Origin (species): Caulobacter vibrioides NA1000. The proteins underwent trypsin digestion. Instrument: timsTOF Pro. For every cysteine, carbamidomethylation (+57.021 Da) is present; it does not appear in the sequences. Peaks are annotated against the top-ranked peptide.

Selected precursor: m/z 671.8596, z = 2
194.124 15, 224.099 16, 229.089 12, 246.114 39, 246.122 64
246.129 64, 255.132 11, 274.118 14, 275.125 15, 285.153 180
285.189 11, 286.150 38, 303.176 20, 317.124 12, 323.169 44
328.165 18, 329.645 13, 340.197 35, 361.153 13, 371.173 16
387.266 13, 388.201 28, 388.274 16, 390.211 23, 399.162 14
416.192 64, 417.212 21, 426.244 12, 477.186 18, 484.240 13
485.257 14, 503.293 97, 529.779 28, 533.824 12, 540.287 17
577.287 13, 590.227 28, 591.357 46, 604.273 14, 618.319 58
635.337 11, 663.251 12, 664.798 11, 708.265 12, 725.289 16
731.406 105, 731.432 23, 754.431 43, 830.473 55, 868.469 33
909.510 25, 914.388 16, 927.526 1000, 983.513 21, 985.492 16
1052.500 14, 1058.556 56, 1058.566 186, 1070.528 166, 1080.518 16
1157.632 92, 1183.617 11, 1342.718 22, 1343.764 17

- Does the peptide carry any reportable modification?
  None to report.

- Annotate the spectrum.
  303.176: y2; 390.211: y3; 503.293: y4; 618.319: y5; 731.406: y6; 830.473: y7; 927.526: y8; 1058.566: y9; 529.779: y9^2; 1157.632: y10; 285.153: b3; 416.192: b4; 286.150: y2-NH3; 909.510: y8-H2O; 399.162: b4-NH3; 388.201: a4; 1342.718: precursor

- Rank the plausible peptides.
  1. GQVMPVIDLSQR [near certain]
Probably co-isolated: CLSDNYGFLVR, charge 2, m/z 672.32; its peaks: 361.153: b3; 590.227: b5; 591.357: y5; 868.469: y7; 1070.528: y9